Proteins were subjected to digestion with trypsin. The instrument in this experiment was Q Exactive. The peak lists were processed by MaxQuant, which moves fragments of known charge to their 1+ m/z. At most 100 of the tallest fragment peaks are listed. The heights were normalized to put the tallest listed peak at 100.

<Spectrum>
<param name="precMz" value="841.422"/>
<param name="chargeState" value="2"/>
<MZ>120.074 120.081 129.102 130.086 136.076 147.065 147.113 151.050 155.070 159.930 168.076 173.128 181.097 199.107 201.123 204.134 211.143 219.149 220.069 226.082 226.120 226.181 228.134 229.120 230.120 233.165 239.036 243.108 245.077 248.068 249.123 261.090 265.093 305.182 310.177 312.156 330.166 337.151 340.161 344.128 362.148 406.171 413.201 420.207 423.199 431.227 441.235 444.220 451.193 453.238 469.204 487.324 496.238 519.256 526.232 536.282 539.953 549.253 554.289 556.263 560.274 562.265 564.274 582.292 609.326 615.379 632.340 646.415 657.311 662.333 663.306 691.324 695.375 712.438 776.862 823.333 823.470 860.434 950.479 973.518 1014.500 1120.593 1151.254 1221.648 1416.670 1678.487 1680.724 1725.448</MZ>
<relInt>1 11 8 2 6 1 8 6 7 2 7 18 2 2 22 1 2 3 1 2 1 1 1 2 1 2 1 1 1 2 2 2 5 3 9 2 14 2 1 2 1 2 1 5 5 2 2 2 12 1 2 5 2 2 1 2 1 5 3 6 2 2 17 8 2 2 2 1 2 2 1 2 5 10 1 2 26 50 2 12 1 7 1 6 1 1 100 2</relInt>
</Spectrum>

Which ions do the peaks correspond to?
120.08 [imm. F] | 129.10 [y_1-H2O] | 130.09 [y_1-NH3] | 147.11 [y_1] | 173.13 [a_2] | 201.12 [b_2] | 204.13 [y_2] | 305.18 [y_3] | 312.16 [b_3-H2O] | 330.17 [b_3] | 420.21 [y_4] | 441.24 [int. PTIE] | 549.25 [y_5] | 556.26 [int. PTIED] | 657.31 [int. PTIEDT] | 662.33 [y_6] | 860.43 [y_8] | 973.52 [y_9] | 1120.59 [y_10] | 1221.65 [y_11]

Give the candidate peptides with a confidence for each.
SLEMTFIPTIEDTGK
Chance of being right: 0.99

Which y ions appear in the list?
y1, y2, y3, y4, y5, y6, y8, y9, y10 and y11.